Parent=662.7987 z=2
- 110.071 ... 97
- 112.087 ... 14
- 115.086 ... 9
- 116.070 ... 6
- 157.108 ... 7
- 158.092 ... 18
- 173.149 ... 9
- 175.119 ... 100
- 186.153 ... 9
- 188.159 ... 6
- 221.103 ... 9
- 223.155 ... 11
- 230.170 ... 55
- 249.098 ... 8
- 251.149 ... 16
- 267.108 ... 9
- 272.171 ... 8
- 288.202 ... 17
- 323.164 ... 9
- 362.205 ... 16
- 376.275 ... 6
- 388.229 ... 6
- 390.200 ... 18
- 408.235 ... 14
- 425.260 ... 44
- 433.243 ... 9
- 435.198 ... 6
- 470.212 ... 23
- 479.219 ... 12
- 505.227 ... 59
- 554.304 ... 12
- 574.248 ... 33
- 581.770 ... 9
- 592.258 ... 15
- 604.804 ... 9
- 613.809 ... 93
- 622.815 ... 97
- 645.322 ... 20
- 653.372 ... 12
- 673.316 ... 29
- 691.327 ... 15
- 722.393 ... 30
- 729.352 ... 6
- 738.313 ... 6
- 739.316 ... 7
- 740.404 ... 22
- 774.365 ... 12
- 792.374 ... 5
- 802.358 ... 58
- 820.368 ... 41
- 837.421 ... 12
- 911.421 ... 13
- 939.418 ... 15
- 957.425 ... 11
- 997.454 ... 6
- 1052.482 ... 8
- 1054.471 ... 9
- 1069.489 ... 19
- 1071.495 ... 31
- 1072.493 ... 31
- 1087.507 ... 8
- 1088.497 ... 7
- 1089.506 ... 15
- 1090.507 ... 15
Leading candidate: (tmt)-C(cam)DS(ph)VEHLR (99%)
Precursor error: -1.3 ppm | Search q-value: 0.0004 | From protein: SH3 domain-binding protein 5-like (SH3BP5L, Q7L8J4) | Measured neutral mass: 1323.583 Da | Order taken from the database: none
What each peak is:
ion	m/z
immonium H	110.071
immonium R-NH3	112.087
y1-H2O+	157.108
y1-NH3+	158.092
y1+	175.119
HL-CO internal	223.155
whole tag	230.170
EH-H2O internal	249.098
HL internal	251.149
EH internal	267.108
y2+	288.202
a1+	362.205
b1+	390.200
y3-NH3+	408.235
y3+	425.260
b6-H3PO4++	470.212
b2+	505.227
y4+	554.304
b3-H3PO4+	574.248
prec-H3PO4++	613.809
y5+	653.372
b4-H3PO4+	673.316
y6-H3PO4+	722.393
b5-H3PO4+	802.358
y6+	820.368
y7-H3PO4+	837.421
b6-H3PO4+	939.418

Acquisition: The biological source of the sample is Homo sapiens. Protease: trypsin. Tandem mass spectra were obtained on Q Exactive.